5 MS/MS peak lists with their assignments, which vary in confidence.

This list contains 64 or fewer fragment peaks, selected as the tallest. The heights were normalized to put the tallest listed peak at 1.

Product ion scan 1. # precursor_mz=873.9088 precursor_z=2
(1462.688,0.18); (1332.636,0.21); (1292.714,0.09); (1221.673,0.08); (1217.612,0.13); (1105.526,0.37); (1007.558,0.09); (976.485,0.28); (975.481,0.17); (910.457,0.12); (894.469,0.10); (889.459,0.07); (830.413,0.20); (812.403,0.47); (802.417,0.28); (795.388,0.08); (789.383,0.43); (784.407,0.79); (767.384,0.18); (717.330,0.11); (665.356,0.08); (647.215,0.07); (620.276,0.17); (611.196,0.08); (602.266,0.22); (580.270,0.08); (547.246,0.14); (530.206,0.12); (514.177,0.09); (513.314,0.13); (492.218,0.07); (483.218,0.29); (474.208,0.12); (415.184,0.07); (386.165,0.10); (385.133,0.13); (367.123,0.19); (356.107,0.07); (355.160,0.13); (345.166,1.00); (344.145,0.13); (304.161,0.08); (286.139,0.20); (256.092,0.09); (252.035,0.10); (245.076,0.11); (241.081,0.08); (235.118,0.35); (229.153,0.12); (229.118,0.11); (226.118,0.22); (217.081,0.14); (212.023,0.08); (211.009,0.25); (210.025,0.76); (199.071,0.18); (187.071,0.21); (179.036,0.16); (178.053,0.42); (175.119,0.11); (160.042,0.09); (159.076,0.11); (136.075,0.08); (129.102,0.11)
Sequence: DAVEDLESVGK[+57.0215]GGEER - moderate, 70% or another sequence or form - very weak, 30%
Labelled peaks:
(1462.688,0.18) <n/a>; (1332.636,0.21) <y12>; (1292.714,0.09) <n/a>; (1221.673,0.08) <n/a>; (1217.612,0.13) <y11>; (1105.526,0.37) <n/a>; (1007.558,0.09) <n/a>; (976.485,0.28) <n/a>; (975.481,0.17) <y9>; (910.457,0.12) <n/a>; (894.469,0.10) <n/a>; (889.459,0.07) <n/a>; (830.413,0.20) <n/a>; (812.403,0.47) <n/a>; (802.417,0.28) <n/a>; (795.388,0.08) <n/a>; (789.383,0.43) <y7>; (784.407,0.79) <n/a>; (767.384,0.18) <n/a>; (717.330,0.11) <n/a>; (665.356,0.08) <n/a>; (647.215,0.07) <n/a>; (620.276,0.17) <n/a>; (611.196,0.08) <n/a>; (602.266,0.22) <n/a>; (580.270,0.08) <n/a>; (547.246,0.14) <y5>; (530.206,0.12) <b5>; (514.177,0.09) <n/a>; (513.314,0.13) <n/a>; (492.218,0.07) <n/a>; (483.218,0.29) <n/a>; (474.208,0.12) <n/a>; (415.184,0.07) <b4>; (386.165,0.10) <n/a>; (385.133,0.13) <n/a>; (367.123,0.19) <n/a>; (356.107,0.07) <n/a>; (355.160,0.13) <n/a>; (345.166,1.00) <n/a>; (344.145,0.13) <n/a>; (304.161,0.08) <y2>; (286.139,0.20) <b3>; (256.092,0.09) <n/a>; (252.035,0.10) <n/a>; (245.076,0.11) <n/a>; (241.081,0.08) <n/a>; (235.118,0.35) <n/a>; (229.153,0.12) <n/a>; (229.118,0.11) <n/a>; (226.118,0.22) <n/a>; (217.081,0.14) <n/a>; (212.023,0.08) <n/a>; (211.009,0.25) <n/a>; (210.025,0.76) <n/a>; (199.071,0.18) <n/a>; (187.071,0.21) <b2>; (179.036,0.16) <n/a>; (178.053,0.42) <n/a>; (175.119,0.11) <y1>; (160.042,0.09) <n/a>; (159.076,0.11) <a2>; (136.075,0.08) <n/a>; (129.102,0.11) <n/a>

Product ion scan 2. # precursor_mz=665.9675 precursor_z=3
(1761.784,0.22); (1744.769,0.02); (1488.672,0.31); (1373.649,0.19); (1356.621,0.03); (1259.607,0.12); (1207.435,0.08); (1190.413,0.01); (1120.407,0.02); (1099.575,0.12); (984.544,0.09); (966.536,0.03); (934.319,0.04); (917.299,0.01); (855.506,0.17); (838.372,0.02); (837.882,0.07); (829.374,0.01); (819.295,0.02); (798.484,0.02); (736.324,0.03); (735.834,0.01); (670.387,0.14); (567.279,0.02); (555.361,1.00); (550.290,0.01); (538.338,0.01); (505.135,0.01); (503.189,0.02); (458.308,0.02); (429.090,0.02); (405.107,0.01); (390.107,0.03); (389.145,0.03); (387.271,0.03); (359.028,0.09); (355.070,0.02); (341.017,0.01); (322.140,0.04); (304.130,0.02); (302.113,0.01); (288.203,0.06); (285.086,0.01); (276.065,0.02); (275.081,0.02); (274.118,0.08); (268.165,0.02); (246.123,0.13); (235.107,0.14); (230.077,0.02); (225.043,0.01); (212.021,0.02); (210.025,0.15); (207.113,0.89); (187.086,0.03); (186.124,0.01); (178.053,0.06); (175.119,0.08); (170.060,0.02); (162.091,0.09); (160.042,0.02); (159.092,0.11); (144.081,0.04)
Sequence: SFSWDNC[+57.0215]DEGKDPAVIR - very strong, 99%
Mods: carbamidomethylation on C7
Monoisotopic mass: 1994.8792 Da
Intensity explained: 84%
Bond coverage: 15 of 16
Labelled peaks:
(1761.784,0.22) <y15>; (1744.769,0.02) <y15-NH3>; (1488.672,0.31) <y13>; (1373.649,0.19) <y12>; (1356.621,0.03) <y12-NH3>; (1259.607,0.12) <y11>; (1207.435,0.08) <n/a>; (1190.413,0.01) <n/a>; (1120.407,0.02) <n/a>; (1099.575,0.12) <y10>; (984.544,0.09) <y9>; (966.536,0.03) <y9-H2O>; (934.319,0.04) <n/a>; (917.299,0.01) <n/a>; (855.506,0.17) <y8>; (838.372,0.02) <n/a>; (837.882,0.07) <y14++>; (829.374,0.01) <y14-NH3++>; (819.295,0.02) <n/a>; (798.484,0.02) <y7>; (736.324,0.03) <y13-NH3++>; (735.834,0.01) <y13-H2O++>; (670.387,0.14) <y6>; (567.279,0.02) <n/a>; (555.361,1.00) <y5>; (550.290,0.01) <y10++>; (538.338,0.01) <y5-NH3>; (505.135,0.01) <internal-DNC[+57.0215]D>; (503.189,0.02) <internal-SWDN>; (458.308,0.02) <y4>; (429.090,0.02) <n/a>; (405.107,0.01) <internal-C[+57.0215]DE>; (390.107,0.03) <internal-DNC[+57.0215]>; (389.145,0.03) <internal-SWD>; (387.271,0.03) <y3>; (359.028,0.09) <n/a>; (355.070,0.02) <n/a>; (341.017,0.01) <n/a>; (322.140,0.04) <b3>; (304.130,0.02) <b3-H2O>; (302.113,0.01) <internal-WD>; (288.203,0.06) <y2>; (285.086,0.01) <n/a>; (276.065,0.02) <internal-C[+57.0215]D>; (275.081,0.02) <internal-NC[+57.0215]>; (274.118,0.08) <internal-SW>; (268.165,0.02) <internal-PAV>; (246.123,0.13) <internal-SW-CO>; (235.107,0.14) <b2>; (230.077,0.02) <internal-DN>; (225.043,0.01) <n/a>; (212.021,0.02) <n/a>; (210.025,0.15) <n/a>; (207.113,0.89) <a2>; (187.086,0.03) <n/a>; (186.124,0.01) <internal-GK>; (178.053,0.06) <n/a>; (175.119,0.08) <y1>; (170.060,0.02) <n/a>; (162.091,0.09) <n/a>; (160.042,0.02) <n/a>; (159.092,0.11) <immonium W>; (144.081,0.04) <n/a>

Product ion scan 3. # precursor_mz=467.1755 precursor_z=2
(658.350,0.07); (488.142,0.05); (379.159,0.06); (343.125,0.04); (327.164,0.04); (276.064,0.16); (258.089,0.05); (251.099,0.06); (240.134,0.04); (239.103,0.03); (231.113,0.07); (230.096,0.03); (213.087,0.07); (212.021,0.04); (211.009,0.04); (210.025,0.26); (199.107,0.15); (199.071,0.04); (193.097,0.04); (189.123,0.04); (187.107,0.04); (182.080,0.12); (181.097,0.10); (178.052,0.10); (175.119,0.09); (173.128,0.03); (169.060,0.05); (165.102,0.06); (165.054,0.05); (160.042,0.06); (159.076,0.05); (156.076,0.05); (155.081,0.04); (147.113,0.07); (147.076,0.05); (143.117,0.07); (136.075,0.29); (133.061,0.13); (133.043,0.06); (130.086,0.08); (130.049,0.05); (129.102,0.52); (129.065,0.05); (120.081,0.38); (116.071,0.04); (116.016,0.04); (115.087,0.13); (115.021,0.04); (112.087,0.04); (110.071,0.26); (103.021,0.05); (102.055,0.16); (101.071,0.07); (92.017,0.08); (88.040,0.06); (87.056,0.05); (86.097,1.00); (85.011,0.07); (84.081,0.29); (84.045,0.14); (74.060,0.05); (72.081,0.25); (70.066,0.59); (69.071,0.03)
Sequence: no reliable match

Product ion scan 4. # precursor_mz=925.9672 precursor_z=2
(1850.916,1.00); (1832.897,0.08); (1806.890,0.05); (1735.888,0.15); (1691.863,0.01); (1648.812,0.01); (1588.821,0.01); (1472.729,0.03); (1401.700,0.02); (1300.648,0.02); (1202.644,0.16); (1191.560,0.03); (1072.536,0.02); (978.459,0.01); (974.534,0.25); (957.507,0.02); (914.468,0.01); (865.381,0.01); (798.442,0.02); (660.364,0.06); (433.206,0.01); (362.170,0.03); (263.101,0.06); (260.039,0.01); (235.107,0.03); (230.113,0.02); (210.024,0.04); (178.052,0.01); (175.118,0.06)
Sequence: DFVATDLDTGRPSTTVR - very strong, 99%
Mods: none
Monoisotopic mass: 1849.9170 Da
Intensity explained: 87%
Bond coverage: 8 of 16
Labelled peaks:
(1850.916,1.00) <prec>; (1832.897,0.08) <n/a>; (1806.890,0.05) <n/a>; (1735.888,0.15) <y16>; (1691.863,0.01) <n/a>; (1648.812,0.01) <n/a>; (1588.821,0.01) <y15>; (1472.729,0.03) <y14-NH3>; (1401.700,0.02) <y13-NH3>; (1300.648,0.02) <y12-NH3>; (1202.644,0.16) <y11>; (1191.560,0.03) <b11>; (1072.536,0.02) <y10-NH3>; (978.459,0.01) <n/a>; (974.534,0.25) <y9>; (957.507,0.02) <y9-NH3>; (914.468,0.01) <n/a>; (865.381,0.01) <n/a>; (798.442,0.02) <n/a>; (660.364,0.06) <y6>; (433.206,0.01) <b4>; (362.170,0.03) <b3>; (263.101,0.06) <b2>; (260.039,0.01) <n/a>; (235.107,0.03) <a2>; (230.113,0.02) <n/a>; (210.024,0.04) <n/a>; (178.052,0.01) <n/a>; (175.118,0.06) <y1>

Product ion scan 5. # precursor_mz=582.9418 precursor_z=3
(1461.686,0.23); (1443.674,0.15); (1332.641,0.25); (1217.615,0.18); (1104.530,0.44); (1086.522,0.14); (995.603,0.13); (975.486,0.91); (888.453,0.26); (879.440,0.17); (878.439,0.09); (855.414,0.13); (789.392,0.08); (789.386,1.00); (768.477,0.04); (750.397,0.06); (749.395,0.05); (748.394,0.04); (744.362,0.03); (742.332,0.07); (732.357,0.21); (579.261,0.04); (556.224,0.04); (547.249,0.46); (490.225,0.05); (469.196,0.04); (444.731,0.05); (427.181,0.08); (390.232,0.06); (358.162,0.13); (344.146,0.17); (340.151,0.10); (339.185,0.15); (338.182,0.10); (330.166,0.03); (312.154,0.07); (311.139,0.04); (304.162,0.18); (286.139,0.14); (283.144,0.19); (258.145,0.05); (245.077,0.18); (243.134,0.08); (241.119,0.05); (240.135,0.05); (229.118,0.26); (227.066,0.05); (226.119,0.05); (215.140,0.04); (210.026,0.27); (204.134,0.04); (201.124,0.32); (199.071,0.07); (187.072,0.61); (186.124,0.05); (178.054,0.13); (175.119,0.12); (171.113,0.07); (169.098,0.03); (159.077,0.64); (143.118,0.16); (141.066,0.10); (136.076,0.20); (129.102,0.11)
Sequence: DAVEDLESVGK[+57.0215]GGEER - moderate, 75% or another sequence or form - very weak, 25%
Labelled peaks:
(1461.686,0.23) <y13>; (1443.674,0.15) <b14>; (1332.641,0.25) <y12>; (1217.615,0.18) <y11>; (1104.530,0.44) <y10>; (1086.522,0.14) <y10-H2O>; (995.603,0.13) <n/a>; (975.486,0.91) <y9>; (888.453,0.26) <y8>; (879.440,0.17) <n/a>; (878.439,0.09) <n/a>; (855.414,0.13) <n/a>; (789.392,0.08) <n/a>; (789.386,1.00) <y7>; (768.477,0.04) <n/a>; (750.397,0.06) <n/a>; (749.395,0.05) <n/a>; (748.394,0.04) <n/a>; (744.362,0.03) <n/a>; (742.332,0.07) <n/a>; (732.357,0.21) <y6>; (579.261,0.04) <n/a>; (556.224,0.04) <n/a>; (547.249,0.46) <y5>; (490.225,0.05) <y4>; (469.196,0.04) <n/a>; (444.731,0.05) <y8++>; (427.181,0.08) <n/a>; (390.232,0.06) <n/a>; (358.162,0.13) <internal-EDL>; (344.146,0.17) <internal-VED>; (340.151,0.10) <internal-EDL-H2O>; (339.185,0.15) <n/a>; (338.182,0.10) <n/a>; (330.166,0.03) <internal-LES>; (312.154,0.07) <internal-LES-H2O>; (311.139,0.04) <n/a>; (304.162,0.18) <y2>; (286.139,0.14) <b3>; (283.144,0.19) <n/a>; (258.145,0.05) <a3>; (245.077,0.18) <internal-ED>; (243.134,0.08) <internal-LE>; (241.119,0.05) <n/a>; (240.135,0.05) <n/a>; (229.118,0.26) <internal-VE>; (227.066,0.05) <internal-ED-H2O>; (226.119,0.05) <n/a>; (215.140,0.04) <internal-LE-CO>; (210.026,0.27) <n/a>; (204.134,0.04) <n/a>; (201.124,0.32) <internal-VE-CO>; (199.071,0.07) <n/a>; (187.072,0.61) <b2>; (186.124,0.05) <n/a>; (178.054,0.13) <n/a>; (175.119,0.12) <y1>; (171.113,0.07) <internal-AV>; (169.098,0.03) <n/a>; (159.077,0.64) <a2>; (143.118,0.16) <internal-AV-CO>; (141.066,0.10) <n/a>; (136.076,0.20) <n/a>; (129.102,0.11) <n/a>

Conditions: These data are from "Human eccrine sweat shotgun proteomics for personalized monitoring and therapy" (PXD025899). The origin of the sample is Homo sapiens. The proteins were cleaved with trypsin. Spectrometer: Q Exactive Plus. Multiply charged fragments may be listed at their singly charged m/z, since the data were charge-deconvoluted.